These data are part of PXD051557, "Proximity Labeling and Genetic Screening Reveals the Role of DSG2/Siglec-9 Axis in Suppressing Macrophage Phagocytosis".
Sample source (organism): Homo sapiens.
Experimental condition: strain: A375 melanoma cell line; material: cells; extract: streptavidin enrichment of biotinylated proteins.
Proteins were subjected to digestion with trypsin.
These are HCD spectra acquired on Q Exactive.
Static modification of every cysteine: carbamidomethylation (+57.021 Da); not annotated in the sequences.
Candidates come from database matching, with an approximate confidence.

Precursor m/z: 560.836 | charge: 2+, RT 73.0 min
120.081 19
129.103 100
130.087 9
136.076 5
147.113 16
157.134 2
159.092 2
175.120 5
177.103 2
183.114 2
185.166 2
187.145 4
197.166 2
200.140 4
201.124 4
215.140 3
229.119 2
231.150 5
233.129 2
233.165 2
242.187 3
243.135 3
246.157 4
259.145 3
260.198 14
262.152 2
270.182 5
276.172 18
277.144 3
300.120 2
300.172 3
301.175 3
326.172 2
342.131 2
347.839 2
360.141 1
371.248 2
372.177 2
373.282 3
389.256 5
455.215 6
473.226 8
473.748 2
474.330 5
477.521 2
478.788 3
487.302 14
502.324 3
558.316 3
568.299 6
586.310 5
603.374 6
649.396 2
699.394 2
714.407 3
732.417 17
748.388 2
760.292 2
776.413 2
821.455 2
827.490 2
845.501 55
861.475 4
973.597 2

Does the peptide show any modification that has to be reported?
None to report.

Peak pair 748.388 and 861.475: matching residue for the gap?
The spacing comes out at 113.087. That corresponds to leucine or isoleucine (L/I), residue mass 113.084.

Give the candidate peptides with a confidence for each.
* KEIFETLIK 99%

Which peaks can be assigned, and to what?
- y1, 147.11
- y2, 260.20
- y3, 373.28
- y4, 474.33
- y5, 603.37
- b6, 748.39
- b7, 861.48
- y1-H2O, 129.10
- y1-NH3, 130.09
- y2-H2O, 242.19
- Imm-F, 120.08